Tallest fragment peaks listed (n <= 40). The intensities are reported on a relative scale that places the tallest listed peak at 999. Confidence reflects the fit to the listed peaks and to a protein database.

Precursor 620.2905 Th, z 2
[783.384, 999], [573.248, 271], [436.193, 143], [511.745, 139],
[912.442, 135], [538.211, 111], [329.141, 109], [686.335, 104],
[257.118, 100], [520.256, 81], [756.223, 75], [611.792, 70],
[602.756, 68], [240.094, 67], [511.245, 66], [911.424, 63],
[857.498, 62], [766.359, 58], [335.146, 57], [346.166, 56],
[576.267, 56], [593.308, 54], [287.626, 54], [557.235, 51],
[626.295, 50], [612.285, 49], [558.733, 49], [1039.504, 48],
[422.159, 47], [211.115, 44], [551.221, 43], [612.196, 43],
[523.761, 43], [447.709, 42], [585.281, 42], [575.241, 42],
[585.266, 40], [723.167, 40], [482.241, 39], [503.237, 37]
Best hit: AEQQPIHTC[Carbamidomethyl]R, almost certain
Modified residues: carbamidomethylation on C9
Calculated monoisotopic mass: 1238.5826 Da
Matched intensity: 58%
Bonds covered: 7 of 9
Neutral mass: 1238.566 Da
Fragment assignments: y2 (335.146); y3 (436.193); y4 (573.248); y5 (686.335); y6 (783.384); y8 (1039.504); y8^2 (520.256); b3 (329.141); y6-NH3 (766.359); y7-NH3^2 (447.709); y8-H2O^2 (511.245); y8-NH3^2 (511.745); y9-NH3^2 (576.267)

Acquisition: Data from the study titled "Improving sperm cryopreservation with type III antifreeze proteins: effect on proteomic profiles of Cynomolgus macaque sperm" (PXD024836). Recorded for this sample: organism: Macaca fascicularis; material: sperm. Digest: trypsin. MS/MS acquired on timsTOF Pro.